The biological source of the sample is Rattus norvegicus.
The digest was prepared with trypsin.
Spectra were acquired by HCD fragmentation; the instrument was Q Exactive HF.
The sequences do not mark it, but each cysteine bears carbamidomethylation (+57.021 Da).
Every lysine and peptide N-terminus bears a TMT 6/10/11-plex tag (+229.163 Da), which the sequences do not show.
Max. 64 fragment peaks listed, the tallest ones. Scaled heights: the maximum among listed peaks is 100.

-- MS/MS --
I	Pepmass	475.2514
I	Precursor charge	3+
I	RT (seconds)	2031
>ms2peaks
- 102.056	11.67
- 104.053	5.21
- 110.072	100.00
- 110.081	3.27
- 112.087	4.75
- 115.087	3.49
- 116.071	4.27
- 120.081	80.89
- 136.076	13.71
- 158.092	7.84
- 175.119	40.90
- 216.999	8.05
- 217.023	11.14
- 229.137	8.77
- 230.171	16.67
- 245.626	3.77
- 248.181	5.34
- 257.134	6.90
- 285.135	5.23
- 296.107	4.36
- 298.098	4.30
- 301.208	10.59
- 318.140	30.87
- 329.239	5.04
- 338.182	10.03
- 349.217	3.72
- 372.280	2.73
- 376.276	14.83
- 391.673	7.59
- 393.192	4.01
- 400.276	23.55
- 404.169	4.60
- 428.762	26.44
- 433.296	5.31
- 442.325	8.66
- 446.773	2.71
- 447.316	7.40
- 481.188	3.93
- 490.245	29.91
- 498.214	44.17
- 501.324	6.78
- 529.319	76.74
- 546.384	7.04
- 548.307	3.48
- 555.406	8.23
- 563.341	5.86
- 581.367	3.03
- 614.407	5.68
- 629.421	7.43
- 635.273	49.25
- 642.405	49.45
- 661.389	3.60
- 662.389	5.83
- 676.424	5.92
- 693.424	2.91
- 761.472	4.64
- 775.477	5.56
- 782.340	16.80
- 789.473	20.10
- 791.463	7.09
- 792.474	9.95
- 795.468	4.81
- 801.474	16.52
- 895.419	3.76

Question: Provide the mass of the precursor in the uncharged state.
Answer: 1422.732 Da, found by subtracting 1.00728 from the m/z and multiplying the difference by 3.

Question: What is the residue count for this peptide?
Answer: 9 residues in total.

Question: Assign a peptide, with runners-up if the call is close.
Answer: AVELFHCYR
Chance of being right: 99%

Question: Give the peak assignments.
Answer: imm. H 110.072, imm. F 120.081, b3 529.319, b4 642.405, y4 635.273, y3 498.214, y1 175.119, y4 2+ 318.140, b2 400.276, b5 789.473, y5 782.340, cleaved tag 230.171, imm. Y 136.076, imm. E 102.056, b1 301.208, y2 338.182, y1-NH3 158.092, y5 2+ 391.673, a3 501.324, a4 614.407, internal FH 285.135, imm. R-NH3 112.087, a5 761.472, internal HC 298.098, y3-NH3 481.188, y6 895.419, a2 372.280

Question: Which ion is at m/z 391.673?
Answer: The signal at m/z 391.673 is annotated y5 2+: the last 5 residues (FHCYR), charge 2+.